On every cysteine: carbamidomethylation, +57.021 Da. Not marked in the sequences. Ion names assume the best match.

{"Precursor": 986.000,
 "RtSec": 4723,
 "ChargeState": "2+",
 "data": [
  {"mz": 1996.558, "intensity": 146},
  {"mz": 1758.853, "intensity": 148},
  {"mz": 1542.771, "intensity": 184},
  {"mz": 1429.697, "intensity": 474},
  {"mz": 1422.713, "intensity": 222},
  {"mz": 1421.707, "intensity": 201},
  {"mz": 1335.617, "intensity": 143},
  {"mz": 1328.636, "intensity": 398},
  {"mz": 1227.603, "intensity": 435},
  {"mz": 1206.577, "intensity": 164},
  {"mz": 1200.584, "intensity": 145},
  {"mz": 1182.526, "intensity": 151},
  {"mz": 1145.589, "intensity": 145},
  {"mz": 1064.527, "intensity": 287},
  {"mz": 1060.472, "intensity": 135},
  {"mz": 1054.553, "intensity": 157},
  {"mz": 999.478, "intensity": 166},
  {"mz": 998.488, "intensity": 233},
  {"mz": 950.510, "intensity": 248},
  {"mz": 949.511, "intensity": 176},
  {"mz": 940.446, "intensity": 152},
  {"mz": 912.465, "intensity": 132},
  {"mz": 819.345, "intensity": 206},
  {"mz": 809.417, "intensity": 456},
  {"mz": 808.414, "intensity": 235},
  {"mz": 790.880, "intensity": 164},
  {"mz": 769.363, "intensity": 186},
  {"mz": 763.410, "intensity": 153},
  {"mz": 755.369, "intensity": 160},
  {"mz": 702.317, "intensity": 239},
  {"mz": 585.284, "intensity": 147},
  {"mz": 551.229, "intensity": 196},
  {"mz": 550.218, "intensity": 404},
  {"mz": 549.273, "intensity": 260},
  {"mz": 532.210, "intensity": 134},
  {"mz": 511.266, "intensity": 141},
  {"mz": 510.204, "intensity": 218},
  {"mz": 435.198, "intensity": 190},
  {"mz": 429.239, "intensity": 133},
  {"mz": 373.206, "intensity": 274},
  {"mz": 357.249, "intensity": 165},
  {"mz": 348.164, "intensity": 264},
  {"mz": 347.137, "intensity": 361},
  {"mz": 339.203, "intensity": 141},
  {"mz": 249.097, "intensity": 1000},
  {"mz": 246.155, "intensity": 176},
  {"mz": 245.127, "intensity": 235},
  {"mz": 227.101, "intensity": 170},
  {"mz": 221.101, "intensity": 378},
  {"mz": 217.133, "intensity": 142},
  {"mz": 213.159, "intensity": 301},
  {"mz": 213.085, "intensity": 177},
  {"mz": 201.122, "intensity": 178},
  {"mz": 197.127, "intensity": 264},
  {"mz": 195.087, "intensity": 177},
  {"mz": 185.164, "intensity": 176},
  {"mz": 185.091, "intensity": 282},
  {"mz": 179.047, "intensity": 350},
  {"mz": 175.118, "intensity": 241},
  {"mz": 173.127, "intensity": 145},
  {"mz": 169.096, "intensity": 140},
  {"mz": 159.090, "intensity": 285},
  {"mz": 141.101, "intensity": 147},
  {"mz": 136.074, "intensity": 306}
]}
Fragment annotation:
| m/z | ion |
|---|---|
| 175.118 | y1 +R |
| 549.273 | y4 +SWT |
| 763.410 | y6 +TI |
| 949.511 | y8 +SV |
| 1064.527 | y9 +D |
| 1227.603 | y10 +Y |
| 1328.636 | y11 +T |
| 1429.697 | y12 +T |
| 1542.771 | y13 +L |
| 1758.853 | y15 +TD |
| 213.159 | b2 +LV |
| 429.239 | b4 +TD |
| 1422.713 | b13 |
| 185.164 | a2 |
| 136.074 | imm. Y |
| 159.090 | imm. W |
Putative peptide: LVTDLTTYDSVTISWTR
Est. probability: 90%
Modifications: none; Calculated monoisotopic mass: 1969.9997 Da; Share of listed intensity explained: 28%; Bonds covered: 10 of 16; Observed mass: 1969.985 Da; Termini: one end was not made by the enzyme

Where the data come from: Sample: Homo sapiens. Sample conditions: material: saliva. The protease here was trypsin. Measured on Q Exactive (HCD).